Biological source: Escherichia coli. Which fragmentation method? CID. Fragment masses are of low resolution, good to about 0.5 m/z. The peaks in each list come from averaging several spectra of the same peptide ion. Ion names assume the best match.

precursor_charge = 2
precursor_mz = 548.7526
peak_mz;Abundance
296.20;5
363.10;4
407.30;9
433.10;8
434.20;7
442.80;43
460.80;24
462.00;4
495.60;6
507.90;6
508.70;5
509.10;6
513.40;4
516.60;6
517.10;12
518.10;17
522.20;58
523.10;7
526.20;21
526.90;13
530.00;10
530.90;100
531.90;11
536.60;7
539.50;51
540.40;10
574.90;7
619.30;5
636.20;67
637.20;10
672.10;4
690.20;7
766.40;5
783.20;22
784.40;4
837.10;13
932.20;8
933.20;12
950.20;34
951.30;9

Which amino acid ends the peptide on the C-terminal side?
The residue is lysine (K).

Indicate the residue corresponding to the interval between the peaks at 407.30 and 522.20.
The residue mass of aspartate (D) is 115.03, which matches the gap of 114.90.

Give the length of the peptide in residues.
A total of 9 residues.

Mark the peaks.
y3 = 407.30, a4 = 433.10, y7²⁺ = 442.80, b4 = 460.80, y4 = 522.20, y4 13C = 523.10, p-H2O²⁺ = 539.50, b5 = 574.90, y5 = 636.20, y5 13C = 637.20, b6-H2O = 672.10, b6 = 690.20, y6 = 783.20, b7 = 837.10, b8-H2O = 932.20, b8-NH3 = 933.20, b8 = 950.20, b8 13C = 951.30

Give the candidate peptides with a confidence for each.
1. Q(pyro)TTFNDM(ox)IK (99%)

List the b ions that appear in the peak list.
b4, b5, b6, b7 and b8.

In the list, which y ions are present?
y3, y4, y5, y6 and y7.

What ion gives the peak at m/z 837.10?
It is b7 at m/z 837.10: the first 7 residues (QTTFNDM), charge 1+.

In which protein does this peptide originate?
Purine nucleoside phosphorylase DeoD-type (deoD, P0ABP8), residues 219 to 227.